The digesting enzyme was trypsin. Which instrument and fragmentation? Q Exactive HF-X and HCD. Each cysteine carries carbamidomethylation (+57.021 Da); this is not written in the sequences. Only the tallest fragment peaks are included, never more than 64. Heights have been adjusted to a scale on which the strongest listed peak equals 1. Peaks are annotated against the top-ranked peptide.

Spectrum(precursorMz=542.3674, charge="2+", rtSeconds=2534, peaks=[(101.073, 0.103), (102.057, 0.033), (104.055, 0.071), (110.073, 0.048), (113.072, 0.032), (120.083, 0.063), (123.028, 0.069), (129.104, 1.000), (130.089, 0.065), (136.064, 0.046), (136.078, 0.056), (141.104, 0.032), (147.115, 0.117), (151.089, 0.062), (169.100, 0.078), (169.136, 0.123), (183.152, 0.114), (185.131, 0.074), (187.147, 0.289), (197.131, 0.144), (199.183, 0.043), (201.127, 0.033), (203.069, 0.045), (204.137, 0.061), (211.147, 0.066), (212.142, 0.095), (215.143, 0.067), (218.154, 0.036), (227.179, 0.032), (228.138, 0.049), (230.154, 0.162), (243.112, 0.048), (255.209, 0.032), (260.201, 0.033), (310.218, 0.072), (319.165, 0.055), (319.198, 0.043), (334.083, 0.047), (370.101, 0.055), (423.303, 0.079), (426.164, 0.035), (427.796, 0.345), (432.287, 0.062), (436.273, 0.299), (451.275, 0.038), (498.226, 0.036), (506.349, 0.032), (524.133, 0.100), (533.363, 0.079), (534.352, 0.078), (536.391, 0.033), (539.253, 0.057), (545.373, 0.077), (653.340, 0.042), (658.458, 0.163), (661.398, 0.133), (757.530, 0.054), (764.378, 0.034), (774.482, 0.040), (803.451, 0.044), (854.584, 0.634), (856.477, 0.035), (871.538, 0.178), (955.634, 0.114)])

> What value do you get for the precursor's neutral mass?
Take the m/z, subtract 1.00728, multiply what remains by 2, and you get 1082.720 Da.

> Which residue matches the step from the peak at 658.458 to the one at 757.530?
The match is valine (V): gap 99.072, residue mass 99.068.

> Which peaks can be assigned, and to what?
y1	147.115
y2	218.154
y4	432.287
y5	545.373
y6	658.458
y7	757.530
y8	854.584
y8++	427.796
y9	955.634
b2	230.154
y1-H2O	129.104
y1-NH3	130.089
y2-NH3	201.127
b2-H2O	212.142
parent-H2O++	533.363
internal-PVI	310.218
internal-PVIL	423.303
internal-PVILL	536.391

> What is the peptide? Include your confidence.
KTPVILLTAK
Posterior probability: 0.99

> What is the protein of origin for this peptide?
Two-component response regulator (resD, A0A2X0RMS0, Brochothrix thermosphacta), residues 78 to 87 (not unique: other genes encoding it, 1).

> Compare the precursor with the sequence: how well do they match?
Theoretical m/z 542.3604; mass error +12.8 ppm.

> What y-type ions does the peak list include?
y1, y2, y4, y5, y6, y7, y8 and y9.